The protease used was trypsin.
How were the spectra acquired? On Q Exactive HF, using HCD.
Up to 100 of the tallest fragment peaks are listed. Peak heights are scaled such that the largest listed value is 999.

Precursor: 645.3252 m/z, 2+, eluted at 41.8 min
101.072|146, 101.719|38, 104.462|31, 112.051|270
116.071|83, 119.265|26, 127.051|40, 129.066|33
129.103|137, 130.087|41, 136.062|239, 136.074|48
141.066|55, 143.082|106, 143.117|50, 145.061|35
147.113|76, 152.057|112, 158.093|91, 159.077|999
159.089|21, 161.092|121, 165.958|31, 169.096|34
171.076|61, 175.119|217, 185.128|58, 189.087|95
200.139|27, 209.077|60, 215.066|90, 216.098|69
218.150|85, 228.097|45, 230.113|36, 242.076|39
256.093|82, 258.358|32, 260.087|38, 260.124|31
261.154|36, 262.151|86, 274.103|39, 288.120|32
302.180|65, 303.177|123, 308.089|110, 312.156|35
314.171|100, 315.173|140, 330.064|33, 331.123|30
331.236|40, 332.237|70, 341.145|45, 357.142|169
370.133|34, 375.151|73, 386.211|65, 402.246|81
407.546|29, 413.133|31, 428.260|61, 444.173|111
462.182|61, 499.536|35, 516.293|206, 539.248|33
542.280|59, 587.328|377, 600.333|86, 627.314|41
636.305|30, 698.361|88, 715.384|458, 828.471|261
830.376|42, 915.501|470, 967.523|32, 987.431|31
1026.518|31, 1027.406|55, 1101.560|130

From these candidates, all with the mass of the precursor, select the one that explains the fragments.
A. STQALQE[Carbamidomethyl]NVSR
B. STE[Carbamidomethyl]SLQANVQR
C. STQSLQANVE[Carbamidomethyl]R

Candidate B, STE[Carbamidomethyl]SLQANVQR.

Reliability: 0.90
What each peak is: 101.072 = Imm-Q | 158.093 = y1-NH3 | 161.092 = a2 | 171.076 = b2-H2O | 175.119 = y1 | 189.087 = b2 | 256.093 = int E[Carbamidomethyl]S-H2O | 260.124 = int TE[Carbamidomethyl]-CO | 274.103 = int E[Carbamidomethyl]S | 288.120 = int TE[Carbamidomethyl] | 303.177 = y2 | 357.142 = b3-H2O | 375.151 = b3 | 402.246 = y3 | 444.173 = b4-H2O | 462.182 = b4 | 516.293 = y4 | 542.280 = y9-H2O²⁺ | 587.328 = y5 | 698.361 = y6-NH3 | 715.384 = y6 | 828.471 = y7 | 915.501 = y8 | 1101.560 = y9